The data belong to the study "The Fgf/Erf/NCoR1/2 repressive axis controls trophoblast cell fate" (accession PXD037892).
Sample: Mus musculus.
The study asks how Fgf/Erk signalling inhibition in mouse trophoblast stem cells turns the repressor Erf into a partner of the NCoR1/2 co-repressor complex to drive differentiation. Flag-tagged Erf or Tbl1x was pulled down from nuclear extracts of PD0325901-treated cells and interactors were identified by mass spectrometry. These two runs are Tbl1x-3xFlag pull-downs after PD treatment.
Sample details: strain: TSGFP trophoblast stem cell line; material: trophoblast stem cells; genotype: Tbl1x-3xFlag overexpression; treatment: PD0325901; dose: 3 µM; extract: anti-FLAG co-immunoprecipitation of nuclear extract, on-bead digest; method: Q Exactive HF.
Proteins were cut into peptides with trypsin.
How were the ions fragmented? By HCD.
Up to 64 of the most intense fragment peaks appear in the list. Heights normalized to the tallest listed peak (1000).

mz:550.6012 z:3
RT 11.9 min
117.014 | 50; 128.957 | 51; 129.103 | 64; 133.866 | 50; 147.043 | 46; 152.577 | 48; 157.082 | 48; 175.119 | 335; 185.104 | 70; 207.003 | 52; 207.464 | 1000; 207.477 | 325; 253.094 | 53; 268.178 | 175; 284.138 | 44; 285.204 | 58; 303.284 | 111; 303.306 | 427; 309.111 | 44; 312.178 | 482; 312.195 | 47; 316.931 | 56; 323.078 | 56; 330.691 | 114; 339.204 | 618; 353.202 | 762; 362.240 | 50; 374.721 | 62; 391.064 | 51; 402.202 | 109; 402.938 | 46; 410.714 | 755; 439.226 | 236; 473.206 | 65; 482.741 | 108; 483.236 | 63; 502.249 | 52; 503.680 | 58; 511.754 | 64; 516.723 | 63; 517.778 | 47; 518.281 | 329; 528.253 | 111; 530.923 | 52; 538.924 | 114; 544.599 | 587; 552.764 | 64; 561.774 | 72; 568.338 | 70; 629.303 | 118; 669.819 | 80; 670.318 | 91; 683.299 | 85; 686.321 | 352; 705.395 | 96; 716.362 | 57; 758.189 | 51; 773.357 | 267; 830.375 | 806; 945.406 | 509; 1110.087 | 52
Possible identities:
  KRPWHDGSGTSEHR (0.99)
Formula: C69H104N26O22
Mass error: -0.0 ppm
Explained intensity: 60%
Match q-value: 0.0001
Protein's organism: Mus musculus
Ion assignments: y8 = 830.375 | b5^2+ = 353.202 | b6^2+ = 410.714 | precursor-H2O^3+ = 544.599 | y9 = 945.406 | y2 = 312.178 | y6 = 686.321 | y1 = 175.119 | y7 = 773.357 | b7^2+ = 439.226 | b2-NH3 = 268.178 | y5 = 629.303 | y4 = 528.253 | b6-NH3^2+ = 402.202 | b8^2+ = 482.741 | b5 = 705.395 | b12^2+ isotope = 670.318 | y12^2+ = 683.299 | b12^2+ = 669.819 | b10^2+ = 561.774 | b4 = 568.338 | y9^2+ = 473.206 | b10-H2O^2+ = 552.764 | b2 = 285.204 | int HD = 253.094 | b9-H2O^2+ = 502.249 | int PW = 284.138